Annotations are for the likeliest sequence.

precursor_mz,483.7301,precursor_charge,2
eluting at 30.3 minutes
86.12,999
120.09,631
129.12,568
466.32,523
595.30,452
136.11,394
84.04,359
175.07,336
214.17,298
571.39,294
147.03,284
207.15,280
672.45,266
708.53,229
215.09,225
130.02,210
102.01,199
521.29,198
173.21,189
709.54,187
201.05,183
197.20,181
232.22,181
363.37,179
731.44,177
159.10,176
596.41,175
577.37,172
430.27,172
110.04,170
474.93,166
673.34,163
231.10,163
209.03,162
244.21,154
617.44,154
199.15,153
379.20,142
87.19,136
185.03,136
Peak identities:
y1 +R: 175.07
y2 +G: 232.22
y3 +F: 379.20
y4 +S: 466.32
y5 +E: 595.30
y6 +L: 708.53
y2-H2O: 214.17
y5-H2O: 577.37
a2: 231.10
p-H2O++: 474.93
imm. L/I: 86.12
imm. F: 120.09
y5 isotope: 596.41
Match: EELESFGR, 99%
PTMs: none; Elemental formula: C41H63N11O16; Calculated monoisotopic mass: 965.4454 Da; Explained intensity: 43%; Bond coverage: 6 of 7; Species: Toxoplasma gondii; Order not shown by the fragments: none

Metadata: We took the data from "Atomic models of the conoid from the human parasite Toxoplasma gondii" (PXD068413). Sample source (organism): Toxoplasma gondii. Digestion was done with trypsin. Spectra from Orbitrap Eclipse. MS2 resolution: low (0.5 m/z tolerance).